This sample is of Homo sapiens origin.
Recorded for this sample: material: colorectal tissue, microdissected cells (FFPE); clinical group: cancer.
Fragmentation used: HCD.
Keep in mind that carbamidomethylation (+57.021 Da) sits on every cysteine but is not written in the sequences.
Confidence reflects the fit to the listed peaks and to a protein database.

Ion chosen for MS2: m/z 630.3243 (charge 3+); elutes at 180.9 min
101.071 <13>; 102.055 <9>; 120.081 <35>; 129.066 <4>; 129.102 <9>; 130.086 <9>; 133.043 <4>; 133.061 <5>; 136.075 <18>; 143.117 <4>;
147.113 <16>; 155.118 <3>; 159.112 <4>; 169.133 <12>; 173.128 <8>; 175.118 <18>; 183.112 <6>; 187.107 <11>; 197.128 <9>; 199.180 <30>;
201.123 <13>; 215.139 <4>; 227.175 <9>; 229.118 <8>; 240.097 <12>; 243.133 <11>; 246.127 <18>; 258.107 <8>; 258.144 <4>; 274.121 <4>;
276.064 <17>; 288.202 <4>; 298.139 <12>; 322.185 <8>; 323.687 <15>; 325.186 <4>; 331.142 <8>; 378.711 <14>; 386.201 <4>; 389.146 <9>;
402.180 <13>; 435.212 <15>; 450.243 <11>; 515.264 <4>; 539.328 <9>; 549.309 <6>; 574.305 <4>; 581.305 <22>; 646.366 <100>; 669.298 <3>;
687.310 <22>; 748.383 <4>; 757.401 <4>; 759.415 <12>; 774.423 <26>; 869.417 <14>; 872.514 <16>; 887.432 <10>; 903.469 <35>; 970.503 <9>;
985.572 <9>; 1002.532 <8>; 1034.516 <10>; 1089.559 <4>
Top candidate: CLGALGDLSVEQPVQFR [firm]
PTMs: only the fixed ones
Calculated mass: 1887.9513 Da
Intensity explained: 63%
Bond coverage: 14 of 16
Protein: Lipopolysaccharide-responsive and beige-like anchor protein (LRBA, P50851)
Location: 1704-1720
Residues whose order the peaks leave open: C1-L2, G6-D7
Peaks accounted for:
175.12	y1
322.19	y2
450.24	y3
549.31	y4
646.37	y5
323.69	y5^2
774.42	y6
903.47	y7
1002.53	y8
1089.56	y9
274.12	b2
331.14	b3
402.18	b4
515.26	b5
687.31	b7
887.43	b9
757.40	y6-NH3
669.30	b7-H2O
869.42	b9-H2O
133.04	a1
246.13	a2
129.07	int GA
159.11	int SV-CO
169.13	int PV-CO
173.13	int LS-CO
183.11	int LS-H2O
187.11	int SV
197.13	int PV
201.12	int LS
229.12	int DL
240.10	int EQ-H2O
258.11	int EQ
325.19	int QPV
101.07	imm Q
102.06	imm E
120.08	imm F